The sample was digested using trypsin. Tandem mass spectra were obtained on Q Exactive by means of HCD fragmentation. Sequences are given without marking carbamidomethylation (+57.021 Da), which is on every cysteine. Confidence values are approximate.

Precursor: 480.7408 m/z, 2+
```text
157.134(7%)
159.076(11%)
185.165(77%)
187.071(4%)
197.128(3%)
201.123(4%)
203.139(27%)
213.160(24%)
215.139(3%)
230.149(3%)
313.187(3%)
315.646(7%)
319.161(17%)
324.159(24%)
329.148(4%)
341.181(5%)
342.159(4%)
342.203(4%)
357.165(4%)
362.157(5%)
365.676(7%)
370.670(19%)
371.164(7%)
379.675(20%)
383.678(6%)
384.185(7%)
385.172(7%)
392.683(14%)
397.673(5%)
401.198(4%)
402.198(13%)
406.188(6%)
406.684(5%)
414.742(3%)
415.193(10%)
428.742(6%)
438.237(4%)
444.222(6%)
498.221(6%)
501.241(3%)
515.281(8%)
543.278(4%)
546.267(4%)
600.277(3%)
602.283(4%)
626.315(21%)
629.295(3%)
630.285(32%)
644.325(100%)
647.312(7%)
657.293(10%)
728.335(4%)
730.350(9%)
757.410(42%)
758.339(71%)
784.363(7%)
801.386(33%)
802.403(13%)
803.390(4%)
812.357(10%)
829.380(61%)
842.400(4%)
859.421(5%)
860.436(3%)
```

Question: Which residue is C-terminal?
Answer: Residue: leucine or isoleucine (L/I).

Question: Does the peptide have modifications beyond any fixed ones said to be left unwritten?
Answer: No, none.

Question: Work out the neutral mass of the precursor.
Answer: Using (m/z − 1.00728) × 2, the mass is 959.467 Da.

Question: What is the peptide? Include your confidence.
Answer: TGERGEQAI
Estimated confidence: 99%

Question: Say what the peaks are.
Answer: b7 at 758.339, b8 at 829.380, a8 at 801.386, b6 at 630.285, y2 at 203.139, b7^2+ at 379.675, b7-H2O^2+ at 370.670, y7 at 802.403, b2 at 159.076, b8-NH3 at 812.357, b8^2+ at 415.193, a7 at 730.350, b6^2+ at 315.646, b7-NH3^2+ at 371.164, b8-H2O^2+ at 406.188, b4 at 444.222, b8-NH3^2+ at 406.684, y8 at 859.421, y8-NH3 at 842.400, EQA internal at 329.148, y3-H2O at 313.187, b5 at 501.241

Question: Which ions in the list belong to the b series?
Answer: b2, b4, b5, b6, b7 and b8.